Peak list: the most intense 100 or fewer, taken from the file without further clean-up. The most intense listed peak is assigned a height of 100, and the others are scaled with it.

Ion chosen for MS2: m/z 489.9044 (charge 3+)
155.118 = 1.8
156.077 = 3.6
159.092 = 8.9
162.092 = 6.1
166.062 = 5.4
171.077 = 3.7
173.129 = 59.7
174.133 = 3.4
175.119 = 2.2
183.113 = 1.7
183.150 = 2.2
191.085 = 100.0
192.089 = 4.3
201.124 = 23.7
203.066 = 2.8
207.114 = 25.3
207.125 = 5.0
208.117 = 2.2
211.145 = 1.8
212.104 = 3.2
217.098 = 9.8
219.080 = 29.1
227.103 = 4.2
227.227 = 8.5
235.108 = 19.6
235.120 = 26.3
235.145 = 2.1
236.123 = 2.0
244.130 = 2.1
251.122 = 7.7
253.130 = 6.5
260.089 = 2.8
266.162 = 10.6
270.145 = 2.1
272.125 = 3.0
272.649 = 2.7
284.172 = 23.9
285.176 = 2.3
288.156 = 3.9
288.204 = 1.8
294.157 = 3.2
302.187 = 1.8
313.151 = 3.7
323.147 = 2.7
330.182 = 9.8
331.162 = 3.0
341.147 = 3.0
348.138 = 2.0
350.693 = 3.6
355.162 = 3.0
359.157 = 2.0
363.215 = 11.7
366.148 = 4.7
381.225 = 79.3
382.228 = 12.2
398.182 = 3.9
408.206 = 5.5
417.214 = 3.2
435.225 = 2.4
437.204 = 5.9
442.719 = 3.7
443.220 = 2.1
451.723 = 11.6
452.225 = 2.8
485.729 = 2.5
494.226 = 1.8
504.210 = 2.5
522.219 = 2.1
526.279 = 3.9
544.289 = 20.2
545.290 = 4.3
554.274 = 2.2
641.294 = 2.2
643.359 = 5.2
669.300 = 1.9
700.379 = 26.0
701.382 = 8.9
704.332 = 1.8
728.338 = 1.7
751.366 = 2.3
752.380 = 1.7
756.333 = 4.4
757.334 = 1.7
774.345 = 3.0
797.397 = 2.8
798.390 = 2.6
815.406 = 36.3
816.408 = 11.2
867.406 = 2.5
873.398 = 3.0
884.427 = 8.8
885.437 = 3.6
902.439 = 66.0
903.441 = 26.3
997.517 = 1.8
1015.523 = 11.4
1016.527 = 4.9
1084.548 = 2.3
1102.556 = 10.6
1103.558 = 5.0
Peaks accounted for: 173.129 int SL-CO; 174.133 int SL-CO M+1; 183.113 int SL-H2O; 191.085 a2+; 192.089 a2+ M+1; 201.124 int SL; 203.066 int SN[Deamidated]; 207.114 int FS-CO; 207.125 int PH-CO; 208.117 int FS-CO M+1; 217.098 int FS-H2O; 219.080 b2+; 235.108 int FS; 235.120 int PH; 236.123 int PH M+1; 260.089 int SN[Deamidated]G; 266.162 y2-H2O+; 270.145 int SLS-H2O; 272.125 int N[Deamidated]GV; 272.649 y4++; 284.172 y2+; 285.176 y2+ M+1; 288.156 int SLS; 348.138 b3-H2O+; 350.693 y6++; 359.157 int SN[Deamidated]GV; 363.215 y3-H2O+; 366.148 b3+; 381.225 y3+; 382.228 y3+ M+1; 398.182 int YPH; 408.206 y7++; 417.214 y11+++; 435.225 int FSLS; 442.719 y8-H2O++; 443.220 y8-H2O++ M+1; 451.723 y8++; 452.225 y8++ M+1; 526.279 y4-H2O+; 544.289 y4+; 545.290 y4+ M+1; 643.359 y5+; 700.379 y6+; 701.382 y6+ M+1; 815.406 y7+; 816.408 y7+ M+1; 884.427 y8-H2O+; 885.437 y8-H2O+ M+1; 902.439 y8+; 903.441 y8+ M+1; 997.517 y9-H2O+; 1015.523 y9+; 1016.527 y9+ M+1; 1084.548 y10-H2O+; 1102.556 y10+; 1103.558 y10+ M+1
Possible peptides:
1. SMFSLSN[Deamidated]GVYPHK: 0.99
Mods: deamidation on N7; Monoisotopic mass: 1466.6864 Da; Matched intensity: 84%; Cleavages seen: 10 of 12; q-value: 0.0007; From protein: Large ribosomal subunit protein eL6 (rpl6, Q567N5); Neutral mass: 1466.691 Da; Order taken from the database: S1-M2, H12-K13

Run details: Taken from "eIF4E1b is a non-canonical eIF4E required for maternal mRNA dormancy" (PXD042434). Sample from Danio rerio. Cleaved with trypsin. Acquired with HCD fragmentation.